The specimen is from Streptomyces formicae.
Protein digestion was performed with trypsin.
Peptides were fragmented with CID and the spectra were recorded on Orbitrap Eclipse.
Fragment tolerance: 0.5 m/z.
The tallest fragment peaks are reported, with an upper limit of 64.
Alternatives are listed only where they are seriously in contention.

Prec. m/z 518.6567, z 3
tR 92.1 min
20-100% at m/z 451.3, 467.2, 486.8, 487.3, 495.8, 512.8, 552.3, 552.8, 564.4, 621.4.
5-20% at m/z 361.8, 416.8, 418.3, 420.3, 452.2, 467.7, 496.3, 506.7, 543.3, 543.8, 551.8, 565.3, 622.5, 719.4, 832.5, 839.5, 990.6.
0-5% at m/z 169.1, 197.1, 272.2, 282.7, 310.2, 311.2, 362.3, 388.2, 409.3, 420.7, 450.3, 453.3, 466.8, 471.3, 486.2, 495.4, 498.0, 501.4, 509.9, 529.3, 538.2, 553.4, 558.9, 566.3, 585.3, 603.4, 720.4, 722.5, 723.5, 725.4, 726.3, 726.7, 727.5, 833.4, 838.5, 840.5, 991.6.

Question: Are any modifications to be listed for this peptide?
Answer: Yes. Modification list: a TMTpro tag on the N-terminus and a TMTpro tag on K8.

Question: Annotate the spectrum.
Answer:
y1 +K(tmtpro) 451.3
y2 +L 564.4
y3 +G 621.4
y3++ 311.2
y4 +T 722.5
y4++ 361.8
y5++ +L 418.3
b1 +(tmtpro)-D 420.3
b3 +WL 719.4
b4 +L 832.5
b4++ 416.8
b5++ +T 467.2
b6 +G 990.6
b6++ 495.8
b7++ +L 552.3
y3-H2O 603.4
b6-H2O++ 486.8
precursor-H2O+++ 512.8
y1 13C 452.2
y2 13C 565.3
y3 13C 622.5
b3 13C 720.4
y4 13C 723.5
b4 13C 833.4
b6 13C 991.6

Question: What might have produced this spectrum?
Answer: (tmtpro)-DWLLTGLK(tmtpro), very strong

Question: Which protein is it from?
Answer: Glucose-6-phosphate isomerase (pgi, A0A291Q622), residues 227 to 234.

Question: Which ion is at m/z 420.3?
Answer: The peak at m/z 420.3 is assigned to b1, which represents the first residue (D), charge 1+.